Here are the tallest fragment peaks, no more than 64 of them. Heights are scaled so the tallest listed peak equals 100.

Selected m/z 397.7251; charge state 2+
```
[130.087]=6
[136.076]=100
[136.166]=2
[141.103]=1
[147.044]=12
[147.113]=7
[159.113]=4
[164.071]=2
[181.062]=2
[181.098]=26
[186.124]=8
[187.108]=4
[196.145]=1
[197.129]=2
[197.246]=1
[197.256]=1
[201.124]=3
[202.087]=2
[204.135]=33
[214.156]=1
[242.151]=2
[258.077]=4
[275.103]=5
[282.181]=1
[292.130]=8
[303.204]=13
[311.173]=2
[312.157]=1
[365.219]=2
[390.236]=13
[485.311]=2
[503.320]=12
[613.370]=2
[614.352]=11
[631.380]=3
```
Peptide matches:
1. YQLSVGK: almost certain
Mass error: +2.8 ppm
Share of listed intensity explained: 78%
Protein match: Fibrinogen beta chain (FGB, F6PH38)
Species: Equus caballus
Measured neutral mass: 793.436 Da
Order not shown by the fragments: none
Ion assignments:
y_1 147.11
y_2 204.14
y_3 303.20
y_4 390.24
y_5 503.32
y_6 631.38
b_2 292.13
y_1-NH3 130.09
y_2-H2O 186.12
y_2-NH3 187.11
y_5-H2O 485.31
y_6-H2O 613.37
y_6-NH3 614.35
b_2-NH3 275.10
int LS 201.12
int QL-CO 214.16
int QL 242.15
immonium Y 136.08

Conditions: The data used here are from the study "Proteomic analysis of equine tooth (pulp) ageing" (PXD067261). Sample: Equus caballus. Experimental condition: material: dental pulp of cheek tooth; extract: guanidine hydrochloride extract. The proteins had been digested by trypsin. Instrument | Q Exactive HF.